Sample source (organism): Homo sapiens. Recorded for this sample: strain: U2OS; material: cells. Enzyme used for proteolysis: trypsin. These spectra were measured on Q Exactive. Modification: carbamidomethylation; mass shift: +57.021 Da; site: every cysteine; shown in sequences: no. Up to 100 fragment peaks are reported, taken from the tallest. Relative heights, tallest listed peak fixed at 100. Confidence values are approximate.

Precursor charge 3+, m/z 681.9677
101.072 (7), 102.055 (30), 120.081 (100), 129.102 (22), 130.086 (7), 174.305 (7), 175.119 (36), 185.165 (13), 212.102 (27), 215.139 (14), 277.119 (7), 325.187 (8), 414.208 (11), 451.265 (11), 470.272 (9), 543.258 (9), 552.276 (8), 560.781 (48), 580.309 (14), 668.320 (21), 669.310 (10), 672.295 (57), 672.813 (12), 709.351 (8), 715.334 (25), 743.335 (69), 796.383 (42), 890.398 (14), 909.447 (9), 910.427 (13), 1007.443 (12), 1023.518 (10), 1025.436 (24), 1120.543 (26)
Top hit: RAADEEAFEDNSEEYIR
Confidence: confident, 99%
Modifications: none
Molecular formula: C85H126N24O35
Calculated mass: 2042.8817 Da
Mass error: -0.2 ppm
Share of listed intensity explained: 61%
Taxon: Homo sapiens
Neutral mass: 2042.881 Da
Peptide ends: one end was not made by the enzyme
Annotated peaks: 102.06 (imm E); 120.08 (imm F); 175.12 (y_1); 277.12 (internal FE); 414.21 (b_4); 451.27 (y_3); 580.31 (y_4); 672.30 (b_6); 709.35 (y_5); 715.33 (a_7); 743.34 (b_7); 796.38 (y_6); 890.40 (b_8); 910.43 (y_7); 1007.44 (y_8-H2O)